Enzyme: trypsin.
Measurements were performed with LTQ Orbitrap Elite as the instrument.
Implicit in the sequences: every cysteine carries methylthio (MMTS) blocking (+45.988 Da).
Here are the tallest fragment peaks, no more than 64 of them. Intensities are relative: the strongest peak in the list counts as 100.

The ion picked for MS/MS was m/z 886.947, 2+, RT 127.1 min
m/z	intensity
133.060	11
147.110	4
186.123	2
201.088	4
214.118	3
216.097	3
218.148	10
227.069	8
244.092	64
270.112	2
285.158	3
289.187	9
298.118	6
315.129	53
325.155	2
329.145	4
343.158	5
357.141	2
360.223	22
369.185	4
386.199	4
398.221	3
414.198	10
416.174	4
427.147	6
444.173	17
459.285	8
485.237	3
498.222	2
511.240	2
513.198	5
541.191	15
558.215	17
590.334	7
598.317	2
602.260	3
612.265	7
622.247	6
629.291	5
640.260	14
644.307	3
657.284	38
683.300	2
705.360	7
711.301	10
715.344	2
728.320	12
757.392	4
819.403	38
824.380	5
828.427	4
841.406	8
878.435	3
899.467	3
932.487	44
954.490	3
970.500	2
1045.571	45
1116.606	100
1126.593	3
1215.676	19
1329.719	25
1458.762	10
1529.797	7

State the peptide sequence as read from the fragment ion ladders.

The precursor sits at m/z 886.947 with charge 2+, so the neutral mass is 1771.879 Da.

In the y series, reading runs from the C-terminus and begins at water plus a proton (19.018):
y2 218.148: +199.130 = a gap, perhaps A + K
y3 289.187: +71.039 = A
y4 360.223: +71.036 = A
y6 590.334: +230.111 = a gap, perhaps M + V
y7 705.360: +115.026 = D
y8 819.403: +114.043 = N
y9 932.487: +113.084 = L/I
y10 1045.571: +113.084 = L/I
y11 1116.606: +71.035 = A
y12 1215.676: +99.070 = V
y13 1329.719: +114.043 = N
y14 1458.762: +129.043 = E
y15 1529.797: +71.035 = A
Whole peptide (MH+) minus the last y ion: 243.09 = a gap, perhaps D + Q, or E + N, or G + W

b ions read from the N-terminal end; the starting point is a proton (1.007):
b2 244.092: +243.085 = a gap, perhaps D + Q, or E + N, or G + W
b3 315.129: +71.037 = A
b4 444.173: +129.044 = E
b5 558.215: +114.042 = N
b6 657.284: +99.069 = V
b7 728.320: +71.036 = A
b8 841.406: +113.086 = L/I
b9 954.490: +113.084 = L/I

Together the steps give <gap 243.085>AENVALLND<gap 230.111>AA<gap 199.130>, with each open stretch written as its mass. Mass does not tell L from I, so L stands for either.

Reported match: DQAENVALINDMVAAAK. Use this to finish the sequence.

DQ weighs 243.086, for the gap of 243.085.
MV weighs 230.109, for the gap of 230.111.
AK weighs 199.132, for the gap of 199.130.
Whole peptide: calculated 1771.877 Da, measured 1771.879.

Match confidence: 0.99
Peak annotations: y2 at 218.148 | y3 at 289.187 | y4 at 360.223 | y6 at 590.334 | y7 at 705.360 | y8 at 819.403 | y9 at 932.487 | y10 at 1045.571 | y11 at 1116.606 | y12 at 1215.676 | y13 at 1329.719 | y14 at 1458.762 | y15 at 1529.797 | b2 at 244.092 | b3 at 315.129 | b4 at 444.173 | b5 at 558.215 | b6 at 657.284 | b7 at 728.320 | b8 at 841.406 | b9 at 954.490 | b2-17 at 227.069 | b4-17 at 427.147 | b5-17 at 541.191 | b6-17 at 640.260 | b7-17 at 711.301 | b8-17 at 824.380 | a2 at 216.097 | a4 at 416.174 | a6 at 629.291 | p-17^2+ at 878.435 | internal NV-28 at 186.123 | internal AE at 201.088 | internal NV at 214.118 | internal NVA at 285.158 | internal QAE at 329.145 | internal ENV at 343.158 | internal AENV at 414.198